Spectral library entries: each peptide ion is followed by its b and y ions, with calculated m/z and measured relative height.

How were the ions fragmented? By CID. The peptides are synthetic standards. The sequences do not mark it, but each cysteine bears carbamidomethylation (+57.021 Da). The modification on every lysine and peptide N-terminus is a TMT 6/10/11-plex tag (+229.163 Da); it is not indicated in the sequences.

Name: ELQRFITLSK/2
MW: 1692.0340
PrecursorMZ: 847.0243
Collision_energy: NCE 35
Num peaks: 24
359.2128 22 b1
376.2757 49 y1
452.2661 5 b5²⁺
463.3078 30 y2
472.2969 14 b2
547.3502 3 y7²⁺
576.3918 27 y3
600.3555 11 b3
611.3795 14 y8²⁺
615.8740 16 b8²⁺
659.3900 32 b9²⁺
667.9215 100 y9²⁺
677.4395 54 y4
756.4565 27 b4
790.5236 35 y5
903.5250 8 b5
937.5920 54 y6
1016.6090 24 b6
1093.6931 11 y7
1117.6567 5 b7
1221.7517 5 y8
1230.7407 22 b8
1317.7728 51 b9
1334.8357 16 y9

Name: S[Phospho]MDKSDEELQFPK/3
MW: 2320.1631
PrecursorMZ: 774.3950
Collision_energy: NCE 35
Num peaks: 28
376.2757 100 y1
397.1686 2 b1
473.3285 32 y2
495.7947 1 y6²⁺
500.7506 3 b4²⁺
528.2090 1 b2
544.2666 7 b5²⁺
560.3160 3 y7²⁺
601.7801 37 b6²⁺
617.8295 20 y8²⁺
620.3969 23 y3
643.2360 8 b3
661.3455 5 y9²⁺
666.3014 8 b7²⁺
730.8227 17 b8²⁺
748.4555 11 y4
787.3647 9 b9²⁺
839.9744 19 y10²⁺
851.3940 13 b10²⁺
861.5396 9 y5
897.4879 1 y11²⁺
924.9282 18 b11²⁺
963.0082 6 y12²⁺
973.4546 2 b12²⁺
990.5822 3 y6
1119.6248 9 y7
1202.5529 1 b6
1234.6517 1 y8

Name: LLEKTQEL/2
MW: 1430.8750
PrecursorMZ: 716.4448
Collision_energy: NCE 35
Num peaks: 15
343.2543 15 b1
456.3383 9 b2
471.8231 9 b4²⁺
488.7793 1 y6²⁺
522.3469 12 b5²⁺
545.3213 2 y7²⁺
585.3809 18 b3
586.3762 52 b6²⁺
650.8975 100 b7²⁺
847.5087 15 y5
942.6389 3 b4
976.5513 14 y6
1043.6865 2 b5
1089.6353 20 y7
1171.7451 1 b6

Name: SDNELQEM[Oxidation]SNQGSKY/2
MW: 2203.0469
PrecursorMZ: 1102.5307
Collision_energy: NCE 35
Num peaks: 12
432.2292 60 b2
675.3147 40 b4
683.3926 60 y4
788.3987 60 b5
916.4573 60 b6
925.4941 40 y6
1011.9938 80 b14²⁺
1012.5261 100 y7
1045.4999 80 b7
1159.5615 40 y8
1288.6041 20 y9
1772.8323 20 y13

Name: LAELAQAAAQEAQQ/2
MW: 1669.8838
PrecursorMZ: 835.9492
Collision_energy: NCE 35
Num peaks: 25
275.1350 8 y2
343.2543 33 b1
346.1721 7 y3
414.2914 3 b2
475.2147 12 y4
543.3340 20 b3
603.2733 35 y5
656.4180 22 b4
674.3104 47 y6
727.4551 100 b5
745.3475 53 y7
816.3846 33 y8
855.5137 23 b6
926.5508 37 b7
944.4432 13 y9
997.5880 68 b8
1015.4803 10 y10
1068.6251 53 b9
1128.5643 7 y11
1196.6836 25 b10
1257.6069 3 y12
1325.7262 20 b11
1328.6440 7 y13
1396.7633 30 b12
1524.8219 8 b13